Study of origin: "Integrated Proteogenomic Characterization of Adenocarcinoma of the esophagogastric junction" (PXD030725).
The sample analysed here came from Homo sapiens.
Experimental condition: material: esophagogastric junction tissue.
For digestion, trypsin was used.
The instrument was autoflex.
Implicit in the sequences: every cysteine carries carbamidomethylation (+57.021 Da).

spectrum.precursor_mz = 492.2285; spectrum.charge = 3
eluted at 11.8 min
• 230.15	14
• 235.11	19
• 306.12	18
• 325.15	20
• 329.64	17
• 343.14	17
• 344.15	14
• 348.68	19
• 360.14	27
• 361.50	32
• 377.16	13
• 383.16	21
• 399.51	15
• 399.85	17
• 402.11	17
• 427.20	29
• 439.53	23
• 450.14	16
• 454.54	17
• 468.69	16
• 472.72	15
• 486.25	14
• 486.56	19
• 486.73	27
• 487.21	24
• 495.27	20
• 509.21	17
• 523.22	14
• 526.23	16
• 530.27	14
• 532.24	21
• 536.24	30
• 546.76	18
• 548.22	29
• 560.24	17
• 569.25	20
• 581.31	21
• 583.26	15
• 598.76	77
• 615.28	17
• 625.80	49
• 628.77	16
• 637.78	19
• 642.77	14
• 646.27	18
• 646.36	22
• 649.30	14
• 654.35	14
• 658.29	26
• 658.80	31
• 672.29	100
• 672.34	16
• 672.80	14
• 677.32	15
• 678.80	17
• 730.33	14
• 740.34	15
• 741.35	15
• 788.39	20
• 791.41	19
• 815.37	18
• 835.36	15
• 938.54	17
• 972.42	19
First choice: SHHGEHERPEFI - favoured, 75%
Measured neutral mass: 1473.664 Da
Matched peaks: y10 2+ at 625.80 | b5 at 548.22 | b6 2+ at 343.14 | b10 2+ at 598.76 | b11 2+ at 672.29 | b3-H2O at 344.15 | precursor-NH3 3+ at 486.56 | int. RPEF at 530.27